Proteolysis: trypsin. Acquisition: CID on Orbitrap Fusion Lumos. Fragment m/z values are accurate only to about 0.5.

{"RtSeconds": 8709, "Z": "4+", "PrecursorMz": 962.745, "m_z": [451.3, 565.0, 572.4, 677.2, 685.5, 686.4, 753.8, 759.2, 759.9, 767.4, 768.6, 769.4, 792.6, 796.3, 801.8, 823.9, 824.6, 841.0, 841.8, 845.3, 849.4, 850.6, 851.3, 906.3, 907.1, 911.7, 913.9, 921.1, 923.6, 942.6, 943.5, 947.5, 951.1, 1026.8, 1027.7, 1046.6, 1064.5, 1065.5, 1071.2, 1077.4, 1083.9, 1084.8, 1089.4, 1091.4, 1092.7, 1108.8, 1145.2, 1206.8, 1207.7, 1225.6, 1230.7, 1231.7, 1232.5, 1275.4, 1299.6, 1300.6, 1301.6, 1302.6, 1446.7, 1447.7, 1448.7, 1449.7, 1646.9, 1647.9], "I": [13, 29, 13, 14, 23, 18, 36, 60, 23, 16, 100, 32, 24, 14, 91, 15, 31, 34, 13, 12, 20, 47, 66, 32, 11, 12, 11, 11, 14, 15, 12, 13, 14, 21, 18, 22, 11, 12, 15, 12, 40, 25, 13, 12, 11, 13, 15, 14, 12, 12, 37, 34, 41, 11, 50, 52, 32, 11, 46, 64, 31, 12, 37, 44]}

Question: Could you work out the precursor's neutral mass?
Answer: Neutral mass: 3846.951 Da; formula: (m/z − 1.00728) × 4.

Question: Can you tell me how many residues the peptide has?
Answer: It contains 26 residues.

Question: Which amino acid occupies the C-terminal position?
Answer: Arginine (R).

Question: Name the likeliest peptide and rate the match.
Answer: (+304.21)-IYK(+304.21)DQMEYMLQNHVFPLFSSELGYMR (prob. 0.98)

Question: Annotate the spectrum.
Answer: 942.6 y8+, 1089.4 y9+, 1299.6 y11+, 1446.7 y12+, 565.0 b4++, 759.2 b7++, 906.3 b9++, 1026.8 b11++, 801.8 b14+++, 1275.4 b15++, 850.6 b15+++, 1225.6 b25+++, 768.6 y6+ or b13+++, 943.5 y8+ 13C

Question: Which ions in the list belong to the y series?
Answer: y8, y9, y11 and y12.

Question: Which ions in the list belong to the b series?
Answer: b4, b7, b9, b11, b14, b15 and b25.